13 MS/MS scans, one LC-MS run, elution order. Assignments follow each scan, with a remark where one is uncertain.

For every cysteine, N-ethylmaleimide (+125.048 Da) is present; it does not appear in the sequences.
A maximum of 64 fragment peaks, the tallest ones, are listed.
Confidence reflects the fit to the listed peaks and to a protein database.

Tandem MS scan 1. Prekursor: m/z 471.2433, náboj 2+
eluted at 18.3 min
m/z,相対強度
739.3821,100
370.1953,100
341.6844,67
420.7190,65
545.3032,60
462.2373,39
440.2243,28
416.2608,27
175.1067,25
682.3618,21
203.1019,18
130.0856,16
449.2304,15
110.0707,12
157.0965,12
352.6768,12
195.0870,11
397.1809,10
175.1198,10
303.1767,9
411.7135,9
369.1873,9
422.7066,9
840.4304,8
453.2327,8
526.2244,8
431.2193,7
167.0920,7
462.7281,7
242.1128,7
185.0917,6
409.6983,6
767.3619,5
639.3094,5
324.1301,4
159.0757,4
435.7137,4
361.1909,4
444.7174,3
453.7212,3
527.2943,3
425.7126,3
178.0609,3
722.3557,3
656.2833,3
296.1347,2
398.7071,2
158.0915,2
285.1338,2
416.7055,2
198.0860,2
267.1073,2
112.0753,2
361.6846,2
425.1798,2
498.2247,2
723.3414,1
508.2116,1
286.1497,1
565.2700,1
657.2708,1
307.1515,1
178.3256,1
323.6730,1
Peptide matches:
1) SAHTELQR, 90%
Theoretical neutral mass: 940.4726 Da
Annotation:
immonium H 110.0707
y1-NH3 158.0915
b2 159.0757
y1 175.1198
y2-NH3 286.1497
b3 296.1347
y2 303.1767
a4 369.1873
b4 397.1809
y3 416.2608
precursor-H2O++ 462.2373
precursor-NH3++ 462.7281
b5-H2O 508.2116
b5 526.2244
y4-H2O 527.2943
y4 545.3032
b6 639.3094
b7 767.3619

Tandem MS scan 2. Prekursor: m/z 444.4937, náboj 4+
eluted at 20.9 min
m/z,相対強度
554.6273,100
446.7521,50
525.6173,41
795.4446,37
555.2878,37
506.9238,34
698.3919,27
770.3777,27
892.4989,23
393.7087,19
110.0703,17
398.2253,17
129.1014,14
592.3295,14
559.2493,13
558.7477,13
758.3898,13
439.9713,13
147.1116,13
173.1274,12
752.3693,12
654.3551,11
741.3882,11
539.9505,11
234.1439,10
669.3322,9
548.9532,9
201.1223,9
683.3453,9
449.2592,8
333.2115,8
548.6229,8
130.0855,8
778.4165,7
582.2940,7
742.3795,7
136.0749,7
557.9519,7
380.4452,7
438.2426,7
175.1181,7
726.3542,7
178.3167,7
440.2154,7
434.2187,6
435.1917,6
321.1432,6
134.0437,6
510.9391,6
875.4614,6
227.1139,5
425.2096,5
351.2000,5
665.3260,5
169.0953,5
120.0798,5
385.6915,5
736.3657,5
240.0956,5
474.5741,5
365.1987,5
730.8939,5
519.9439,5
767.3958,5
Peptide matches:
1) LSNDRPVTPPPRPSNK, 98%
Theoretical neutral mass: 1773.9486 Da; Protein: Uncharacterized protein (FGENESH: predicted gene_12.147, A0A0K3CSG2)
Annotation:
y1-H2O 129.1014
y1-NH3 130.0855
y1 147.1116
a2 173.1274
b2 201.1223
y7++ 398.2253
y8-NH3++ 438.2426
y8++ 446.7521
y12+++ 449.2592
y14+++ 525.6173
y15+++ 554.6273
b6 683.3453
y6 698.3919
y13++ 730.8939
y7-NH3 778.4165
y7 795.4446
y8-NH3 875.4614
y8 892.4989

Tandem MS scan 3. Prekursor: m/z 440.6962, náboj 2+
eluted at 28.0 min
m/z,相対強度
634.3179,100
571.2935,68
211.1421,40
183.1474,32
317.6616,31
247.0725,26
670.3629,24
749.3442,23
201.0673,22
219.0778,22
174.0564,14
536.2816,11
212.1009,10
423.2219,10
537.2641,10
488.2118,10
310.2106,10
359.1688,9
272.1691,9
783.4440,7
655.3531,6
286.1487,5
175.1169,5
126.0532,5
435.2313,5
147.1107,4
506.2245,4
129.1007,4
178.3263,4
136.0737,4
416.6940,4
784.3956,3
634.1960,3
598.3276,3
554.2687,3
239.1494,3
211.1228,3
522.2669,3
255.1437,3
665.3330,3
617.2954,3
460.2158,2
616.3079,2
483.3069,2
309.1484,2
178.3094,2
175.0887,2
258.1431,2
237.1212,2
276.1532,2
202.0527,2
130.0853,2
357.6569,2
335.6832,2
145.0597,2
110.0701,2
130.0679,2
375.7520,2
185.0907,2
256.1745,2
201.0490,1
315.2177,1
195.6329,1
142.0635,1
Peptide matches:
1) MDPNFEK, 98%
Theoretical neutral mass: 879.3797 Da
Annotation:
y1-H2O 129.1007
y1-NH3 130.0853
y1 147.1107
a2 219.0778
b2 247.0725
y2-H2O 258.1431
y2 276.1532
y5-NH3++ 309.1484
y5++ 317.6616
int(PNF) 359.1688
y3 423.2219
int(PNFE) 488.2118
y4 537.2641
y5-H2O 616.3079
y5-NH3 617.2954
y5 634.3179
y6 749.3442

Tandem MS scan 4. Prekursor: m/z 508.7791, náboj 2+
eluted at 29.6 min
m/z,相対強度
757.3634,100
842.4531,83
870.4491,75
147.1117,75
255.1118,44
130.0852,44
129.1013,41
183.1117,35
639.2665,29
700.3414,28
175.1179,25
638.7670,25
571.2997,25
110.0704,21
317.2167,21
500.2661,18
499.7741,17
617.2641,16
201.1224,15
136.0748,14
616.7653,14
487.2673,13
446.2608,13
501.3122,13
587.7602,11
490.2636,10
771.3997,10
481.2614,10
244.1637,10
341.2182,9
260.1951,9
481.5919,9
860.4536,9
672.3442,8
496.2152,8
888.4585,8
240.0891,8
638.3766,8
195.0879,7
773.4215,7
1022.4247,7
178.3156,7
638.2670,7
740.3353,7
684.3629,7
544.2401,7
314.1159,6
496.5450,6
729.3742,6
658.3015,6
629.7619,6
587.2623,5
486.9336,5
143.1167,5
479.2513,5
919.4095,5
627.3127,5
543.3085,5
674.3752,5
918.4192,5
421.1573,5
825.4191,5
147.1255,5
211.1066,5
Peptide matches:
1) RWVEEGIK, 95%
Theoretical neutral mass: 1015.5451 Da
Annotation:
y1-H2O 129.1013
y1-NH3 130.0852
y1 147.1117
y2 260.1951
y3 317.2167
y4 446.2608
precursor-H2O++ 499.7741
precursor-NH3++ 500.2661
int(WVEE) 544.2401
b4 571.2997
a5 672.3442
y6 674.3752
b5 700.3414
b6-NH3 740.3353
b6 757.3634
y7-H2O 842.4531
y7 860.4536
b7 870.4491

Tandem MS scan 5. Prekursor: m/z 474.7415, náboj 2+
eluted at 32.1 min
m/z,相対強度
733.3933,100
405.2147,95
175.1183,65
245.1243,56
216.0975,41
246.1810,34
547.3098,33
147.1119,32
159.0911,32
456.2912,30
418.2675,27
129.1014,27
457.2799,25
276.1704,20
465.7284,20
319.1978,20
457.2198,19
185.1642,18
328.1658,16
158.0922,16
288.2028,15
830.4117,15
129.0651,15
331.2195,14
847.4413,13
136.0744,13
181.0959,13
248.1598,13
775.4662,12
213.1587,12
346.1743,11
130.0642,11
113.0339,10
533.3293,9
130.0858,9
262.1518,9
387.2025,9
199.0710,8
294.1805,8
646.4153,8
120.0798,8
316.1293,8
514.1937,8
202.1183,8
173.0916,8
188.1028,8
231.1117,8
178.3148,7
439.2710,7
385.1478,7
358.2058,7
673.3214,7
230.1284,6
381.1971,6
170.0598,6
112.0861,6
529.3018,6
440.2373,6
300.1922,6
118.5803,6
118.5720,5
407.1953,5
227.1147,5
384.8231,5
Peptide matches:
1) TNWEVATK, 99%
Theoretical neutral mass: 947.4712 Da
Annotation:
y1-H2O 129.1014
y1-NH3 130.0858
y1 147.1119
immonium W 159.0911
a2 188.1028
b2-NH3 199.0710
b2 216.0975
y2 248.1598
y3 319.1978
b3-NH3 385.1478
y4 418.2675
precursor-H2O++ 465.7284
b4-NH3 514.1937
y5-H2O 529.3018
y5 547.3098
y6 733.3933
y7-NH3 830.4117
y7 847.4413

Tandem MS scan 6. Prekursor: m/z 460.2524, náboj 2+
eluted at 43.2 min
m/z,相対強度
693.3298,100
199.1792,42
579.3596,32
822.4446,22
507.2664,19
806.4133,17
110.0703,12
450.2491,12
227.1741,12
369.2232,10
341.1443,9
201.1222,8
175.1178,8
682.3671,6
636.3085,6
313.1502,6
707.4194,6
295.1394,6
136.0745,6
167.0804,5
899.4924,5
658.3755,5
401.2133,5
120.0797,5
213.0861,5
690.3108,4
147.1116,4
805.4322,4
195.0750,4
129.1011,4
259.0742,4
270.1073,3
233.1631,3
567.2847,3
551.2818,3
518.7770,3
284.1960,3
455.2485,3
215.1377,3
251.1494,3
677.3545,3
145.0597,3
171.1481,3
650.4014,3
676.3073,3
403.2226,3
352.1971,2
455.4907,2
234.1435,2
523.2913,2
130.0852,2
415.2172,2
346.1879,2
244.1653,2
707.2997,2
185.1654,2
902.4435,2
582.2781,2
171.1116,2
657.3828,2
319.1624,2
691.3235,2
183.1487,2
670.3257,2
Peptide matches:
1) LLGEGGFAR, 95%
Theoretical neutral mass: 918.4923 Da
Annotation:
immonium F 120.0797
int(LG) 171.1116
y1 175.1178
a2 199.1792
b2 227.1741
b3 284.1960
y4 450.2491
y5 507.2664
y6 636.3085
y7-NH3 676.3073
y7 693.3298
y8 806.4133

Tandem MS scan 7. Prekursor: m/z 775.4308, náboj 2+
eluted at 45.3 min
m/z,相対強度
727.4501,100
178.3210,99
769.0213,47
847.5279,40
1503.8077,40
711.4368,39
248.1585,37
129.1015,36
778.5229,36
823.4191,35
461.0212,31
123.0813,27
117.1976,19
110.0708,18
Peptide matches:
1) LRGSTLVPYSEVTK, 60%
2) something unlisted, 40%
Annotation:
y1-H2O 129.1015
y2 248.1585
b7 727.4501
y7 823.4191

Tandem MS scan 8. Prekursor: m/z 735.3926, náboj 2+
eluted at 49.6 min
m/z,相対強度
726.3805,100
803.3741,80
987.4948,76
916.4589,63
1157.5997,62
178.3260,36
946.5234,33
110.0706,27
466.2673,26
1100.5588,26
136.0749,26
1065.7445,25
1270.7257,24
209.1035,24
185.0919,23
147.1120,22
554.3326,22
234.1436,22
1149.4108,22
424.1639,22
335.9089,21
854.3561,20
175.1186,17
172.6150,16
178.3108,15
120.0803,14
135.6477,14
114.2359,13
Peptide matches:
1) QALGLAISGANANGGR, 90%
Theoretical neutral mass: 1468.7746 Da
Annotation:
y1 175.1186
b5-NH3 466.2673
b6 554.3326
y9 803.3741
y10 916.4589
y11 987.4948
y13 1157.5997

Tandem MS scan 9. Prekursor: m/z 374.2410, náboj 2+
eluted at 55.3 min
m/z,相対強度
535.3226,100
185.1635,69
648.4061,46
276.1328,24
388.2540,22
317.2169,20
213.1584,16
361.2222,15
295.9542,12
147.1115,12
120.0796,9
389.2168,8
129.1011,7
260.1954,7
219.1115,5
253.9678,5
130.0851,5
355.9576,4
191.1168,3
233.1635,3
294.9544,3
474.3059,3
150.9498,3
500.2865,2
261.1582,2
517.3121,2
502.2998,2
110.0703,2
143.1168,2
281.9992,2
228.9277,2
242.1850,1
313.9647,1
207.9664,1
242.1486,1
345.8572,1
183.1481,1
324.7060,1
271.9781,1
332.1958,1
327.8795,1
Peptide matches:
1) VLFAGLK, 95%
Theoretical neutral mass: 746.4691 Da
Annotation:
immonium F 120.0796
y1-H2O 129.1011
y1-NH3 130.0851
y1 147.1115
a2 185.1635
int(FA-CO) 191.1168
b2 213.1584
int(FA) 219.1115
int(LF-CO) 233.1635
int(AGL) 242.1486
y2-H2O 242.1850
y2 260.1954
int(LF) 261.1582
int(FAG) 276.1328
y3 317.2169
y6++ 324.7060
int(LFA) 332.1958
y4 388.2540
int(LFAG) 389.2168
y5 535.3226
y6 648.4061

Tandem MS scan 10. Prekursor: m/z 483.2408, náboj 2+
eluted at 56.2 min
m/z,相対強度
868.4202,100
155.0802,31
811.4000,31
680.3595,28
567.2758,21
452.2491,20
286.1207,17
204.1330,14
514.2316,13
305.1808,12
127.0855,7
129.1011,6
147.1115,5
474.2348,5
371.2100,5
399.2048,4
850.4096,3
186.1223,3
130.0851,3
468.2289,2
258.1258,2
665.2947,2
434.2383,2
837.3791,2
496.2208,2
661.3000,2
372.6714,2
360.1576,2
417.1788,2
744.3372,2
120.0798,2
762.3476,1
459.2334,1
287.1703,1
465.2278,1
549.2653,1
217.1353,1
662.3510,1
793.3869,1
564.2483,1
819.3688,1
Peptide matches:
1) PGMLDFTGK, 90%
Theoretical neutral mass: 964.4688 Da
Annotation:
immonium F 120.0798
a2 127.0855
y1-H2O 129.1011
y1-NH3 130.0851
y1 147.1115
b2 155.0802
y2-H2O 186.1223
y2 204.1330
a3 258.1258
b3 286.1207
y3-H2O 287.1703
y3 305.1808
int(MLD) 360.1576
a4 371.2100
b4 399.2048
int(GMLD) 417.1788
y4-H2O 434.2383
y4 452.2491
precursor-H2O++ 474.2348
b5-H2O 496.2208
b5 514.2316
y5-H2O 549.2653
y5 567.2758
b6 661.3000
y6-H2O 662.3510
y6 680.3595
b7-H2O 744.3372
b7 762.3476
y7-H2O 793.3869
y7 811.4000
b8 819.3688
y8-H2O 850.4096
y8 868.4202

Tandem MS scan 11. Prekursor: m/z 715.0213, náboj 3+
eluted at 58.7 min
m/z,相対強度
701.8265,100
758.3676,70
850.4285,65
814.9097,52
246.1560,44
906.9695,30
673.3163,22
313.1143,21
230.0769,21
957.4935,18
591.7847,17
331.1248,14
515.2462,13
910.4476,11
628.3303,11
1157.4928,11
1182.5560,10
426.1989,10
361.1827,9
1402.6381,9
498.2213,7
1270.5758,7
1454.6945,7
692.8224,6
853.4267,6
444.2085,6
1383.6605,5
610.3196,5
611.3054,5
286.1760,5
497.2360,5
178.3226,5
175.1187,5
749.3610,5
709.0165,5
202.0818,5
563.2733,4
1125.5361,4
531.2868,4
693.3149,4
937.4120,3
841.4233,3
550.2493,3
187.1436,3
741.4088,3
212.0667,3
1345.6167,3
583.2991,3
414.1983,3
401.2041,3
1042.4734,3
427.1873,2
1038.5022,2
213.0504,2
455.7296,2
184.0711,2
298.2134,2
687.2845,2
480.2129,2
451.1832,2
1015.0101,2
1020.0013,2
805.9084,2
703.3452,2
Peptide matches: unidentified

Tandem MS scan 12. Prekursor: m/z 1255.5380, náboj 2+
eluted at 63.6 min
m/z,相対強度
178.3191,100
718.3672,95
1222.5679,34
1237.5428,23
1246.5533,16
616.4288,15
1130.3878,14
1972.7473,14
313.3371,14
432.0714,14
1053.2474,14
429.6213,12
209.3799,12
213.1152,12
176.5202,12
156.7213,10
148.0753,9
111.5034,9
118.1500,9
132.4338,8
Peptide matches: no peptide assigned

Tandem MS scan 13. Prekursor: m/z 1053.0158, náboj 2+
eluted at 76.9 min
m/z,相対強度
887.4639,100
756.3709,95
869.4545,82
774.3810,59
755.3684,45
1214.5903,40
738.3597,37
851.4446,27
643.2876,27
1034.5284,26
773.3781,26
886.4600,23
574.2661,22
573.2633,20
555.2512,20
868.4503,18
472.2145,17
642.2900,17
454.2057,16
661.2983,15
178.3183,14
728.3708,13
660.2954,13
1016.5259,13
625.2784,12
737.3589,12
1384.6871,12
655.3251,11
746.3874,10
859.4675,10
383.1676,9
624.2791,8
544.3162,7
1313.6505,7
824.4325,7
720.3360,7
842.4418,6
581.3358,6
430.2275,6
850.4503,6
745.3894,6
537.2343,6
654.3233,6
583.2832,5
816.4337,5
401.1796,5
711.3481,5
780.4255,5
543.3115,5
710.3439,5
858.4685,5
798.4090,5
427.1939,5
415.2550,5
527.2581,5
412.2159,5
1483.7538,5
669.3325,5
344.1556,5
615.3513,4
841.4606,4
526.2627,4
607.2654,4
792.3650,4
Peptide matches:
1) TEYDLVAVPLTNGNWQER, 50%
2) RCPPPPPPSRSPPAHSSGR, 15%
3) something unlisted, 35%
More than one sequence is compatible with the scan.
Annotation, taking the likeliest candidate:
b7 792.3650
y10 1214.5903
y11 1313.6505
y12 1384.6871
y13 1483.7538

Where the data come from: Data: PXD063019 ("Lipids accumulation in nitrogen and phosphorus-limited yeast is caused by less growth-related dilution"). The study's record names Yarrowia lipolytica and Rhodotorula toruloides. Recorded for this sample: strain: IFO0880; material: cells; method: label-free data-dependent acquisition, Orbitrap Fusion Lumos. Proteins were proteolysed with trypsin. Precursors were fragmented using HCD.